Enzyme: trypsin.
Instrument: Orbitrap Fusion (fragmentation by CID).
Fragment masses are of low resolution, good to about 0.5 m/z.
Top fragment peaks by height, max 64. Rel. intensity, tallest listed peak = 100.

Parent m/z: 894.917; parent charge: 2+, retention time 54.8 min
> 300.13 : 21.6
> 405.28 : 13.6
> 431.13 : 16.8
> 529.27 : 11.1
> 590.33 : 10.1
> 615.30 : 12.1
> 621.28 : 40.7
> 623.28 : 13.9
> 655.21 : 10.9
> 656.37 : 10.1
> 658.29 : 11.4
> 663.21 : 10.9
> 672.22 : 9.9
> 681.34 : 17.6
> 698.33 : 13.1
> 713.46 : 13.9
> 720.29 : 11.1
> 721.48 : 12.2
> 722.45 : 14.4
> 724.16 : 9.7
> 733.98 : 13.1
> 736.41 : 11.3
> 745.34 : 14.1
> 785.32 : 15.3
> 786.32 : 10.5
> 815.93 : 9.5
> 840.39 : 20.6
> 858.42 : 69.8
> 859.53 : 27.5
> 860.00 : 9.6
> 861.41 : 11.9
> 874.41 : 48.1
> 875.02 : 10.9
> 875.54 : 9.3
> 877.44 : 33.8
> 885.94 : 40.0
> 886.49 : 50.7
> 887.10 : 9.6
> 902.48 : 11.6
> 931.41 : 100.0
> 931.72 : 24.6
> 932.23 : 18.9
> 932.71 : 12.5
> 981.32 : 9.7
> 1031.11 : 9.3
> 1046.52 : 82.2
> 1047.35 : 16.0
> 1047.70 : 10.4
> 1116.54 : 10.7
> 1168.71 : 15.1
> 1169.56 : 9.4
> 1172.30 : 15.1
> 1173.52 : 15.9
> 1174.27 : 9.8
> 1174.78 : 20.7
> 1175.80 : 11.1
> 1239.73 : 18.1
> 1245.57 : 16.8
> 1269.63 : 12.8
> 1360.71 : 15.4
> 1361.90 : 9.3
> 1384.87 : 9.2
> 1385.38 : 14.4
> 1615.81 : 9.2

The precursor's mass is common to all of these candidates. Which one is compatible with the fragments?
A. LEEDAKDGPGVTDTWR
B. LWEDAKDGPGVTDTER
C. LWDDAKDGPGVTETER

Best fit: B
Looking at matched b and y ions, we get 2 for A, 17 for B and 5 for C.

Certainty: near certain
Ions assigned: {"y9": 931.41, "y10": 1046.52, "b7": 858.42, "y8": 874.41, "y5": 621.28, "prec-H2O++": 885.94, "b7 13C": 859.53, "b2": 300.13, "y11": 1174.78, "b7-H2O": 840.39, "y12": 1245.57, "y10 13C": 1047.35, "y13": 1360.71, "b11": 1168.71, "y14++": 745.34, "y12++": 623.28, "y3": 405.28, "b12": 1269.63, "b5": 615.30, "y11 13C": 1175.80, "y6": 720.29, "b11 13C": 1169.56, "y13 13C": 1361.90}